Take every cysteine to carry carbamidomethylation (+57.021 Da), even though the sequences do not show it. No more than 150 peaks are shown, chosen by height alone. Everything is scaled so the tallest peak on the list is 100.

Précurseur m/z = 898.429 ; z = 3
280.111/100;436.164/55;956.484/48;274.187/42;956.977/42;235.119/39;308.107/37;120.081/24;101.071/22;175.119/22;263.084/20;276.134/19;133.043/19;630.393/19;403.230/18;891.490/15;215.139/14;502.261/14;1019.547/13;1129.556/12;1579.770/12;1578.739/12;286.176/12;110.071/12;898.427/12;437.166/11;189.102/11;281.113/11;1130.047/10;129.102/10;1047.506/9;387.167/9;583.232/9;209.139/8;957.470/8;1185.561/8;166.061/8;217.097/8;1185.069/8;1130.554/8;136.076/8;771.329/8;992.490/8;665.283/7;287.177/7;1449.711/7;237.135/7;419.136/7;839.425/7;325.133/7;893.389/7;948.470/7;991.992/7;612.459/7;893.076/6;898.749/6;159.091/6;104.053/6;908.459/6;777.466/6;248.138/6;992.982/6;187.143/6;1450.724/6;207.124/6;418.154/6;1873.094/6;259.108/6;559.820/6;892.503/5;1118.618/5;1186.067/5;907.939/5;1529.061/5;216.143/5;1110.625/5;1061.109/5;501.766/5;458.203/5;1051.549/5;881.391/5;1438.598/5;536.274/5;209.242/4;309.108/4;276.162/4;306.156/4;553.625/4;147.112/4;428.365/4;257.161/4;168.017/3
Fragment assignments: [(175.119, "y1"), (274.187, "y2"), (403.230, "y3"), (630.393, "y5"), (777.466, "y6"), (891.490, "y7"), (1019.547, "y8"), (1118.618, "y9"), (559.820, "y9 2+"), (1449.711, "y12"), (839.425, "y14 2+"), (907.939, "y15 2+"), (956.484, "y16 2+"), (991.992, "y17 2+"), (1129.556, "y19 2+"), (308.107, "b2"), (436.164, "b3"), (583.232, "b4"), (257.161, "y2-NH3"), (501.766, "y8-NH3 2+"), (1047.506, "y18-NH3 2+"), (1185.069, "y20-NH3 2+"), (418.154, "b3-H2O"), (419.136, "b3-NH3"), (893.389, "b15-NH3 2+"), (133.043, "a1"), (280.111, "a2"), (898.427, "parent 3+"), (207.124, "PH-CO internal"), (209.139, "HV-CO internal"), (235.119, "PH internal"), (237.135, "HV internal"), (248.138, "FQ-CO internal"), (276.134, "FQ internal"), (306.156, "APH internal"), (101.071, "imm Q"), (110.071, "imm H"), (120.081, "imm F"), (281.113, "a2 M+1"), (309.108, "b2 M+1"), (437.166, "b3 M+1"), (956.977, "y16 2+ M+1"), (992.490, "y17 2+ M+1"), (1185.561, "y20-NH3 2+ M+1"), (1186.067, "y20-NH3 2+ M+2"), (1450.724, "y12 M+1")]
Putative peptide: CFQFQAPHVESDEVQNFKVEVR
P(correct): 99%
Other contenders: nothing close
Formula: C119H177N33O37S; Explained intensity: 69%; Measured neutral mass: 2692.265 Da

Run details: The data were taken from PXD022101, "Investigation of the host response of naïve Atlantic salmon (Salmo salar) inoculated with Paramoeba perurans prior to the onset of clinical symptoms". The sample material stems from Salmo salar. Recorded for this sample: material: blood serum. The peptides result from digestion with trypsin. Acquisition: HCD on Q Exactive.